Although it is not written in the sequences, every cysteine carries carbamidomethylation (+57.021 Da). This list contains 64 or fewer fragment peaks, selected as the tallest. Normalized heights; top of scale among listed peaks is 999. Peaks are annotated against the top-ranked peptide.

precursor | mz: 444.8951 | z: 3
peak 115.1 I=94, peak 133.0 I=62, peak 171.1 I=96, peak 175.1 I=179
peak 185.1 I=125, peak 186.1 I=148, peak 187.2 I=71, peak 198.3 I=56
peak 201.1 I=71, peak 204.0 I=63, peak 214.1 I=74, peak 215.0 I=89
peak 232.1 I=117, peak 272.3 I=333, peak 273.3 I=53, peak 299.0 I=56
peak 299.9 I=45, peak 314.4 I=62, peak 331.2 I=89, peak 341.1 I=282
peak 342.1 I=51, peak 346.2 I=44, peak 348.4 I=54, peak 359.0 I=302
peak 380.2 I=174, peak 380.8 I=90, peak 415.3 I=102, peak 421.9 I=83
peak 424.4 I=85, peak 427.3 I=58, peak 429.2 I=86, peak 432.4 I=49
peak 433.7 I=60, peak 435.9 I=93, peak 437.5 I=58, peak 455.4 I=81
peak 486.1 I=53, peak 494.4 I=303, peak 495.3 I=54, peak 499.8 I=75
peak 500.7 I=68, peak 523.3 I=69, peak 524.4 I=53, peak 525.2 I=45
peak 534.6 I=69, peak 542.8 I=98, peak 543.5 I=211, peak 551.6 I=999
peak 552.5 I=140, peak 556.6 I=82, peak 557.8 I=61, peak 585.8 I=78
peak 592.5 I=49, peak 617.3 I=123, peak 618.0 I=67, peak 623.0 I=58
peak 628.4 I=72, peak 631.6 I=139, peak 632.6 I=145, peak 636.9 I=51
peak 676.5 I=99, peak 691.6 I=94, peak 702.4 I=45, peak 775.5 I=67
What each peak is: 175.1 -> y1; 331.2 -> y2; 543.5 -> y4; 272.3 -> y4++; 380.2 -> y6++; 494.4 -> y8++; 551.6 -> y9++; 631.6 -> y10++; 232.1 -> b2; 346.2 -> b3; 204.0 -> a2
ID: ACNVETDVLRR (firm)
Mods: only the fixed ones
Elemental formula: C53H93N19O19S
Calculated mass: 1331.6616 Da
Mass error: +1.4 ppm
Explained intensity: 37%
Bond coverage: 7 of 10
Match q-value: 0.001
Source protein: ATP-dependent Clp protease ATP-binding subunit ClpA (clpA, A0A1S1P5W2)
Location: 48-58
Protein's organism: Methylorubrum extorquens

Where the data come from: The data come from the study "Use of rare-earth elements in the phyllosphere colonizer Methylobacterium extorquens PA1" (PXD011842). Organism(s): Methylorubrum extorquens PA1. The digestion used trypsin. Instrument and fragmentation method: Orbitrap Fusion, HCD. Low-resolution MS/MS; allow 0.5 m/z on fragment masses.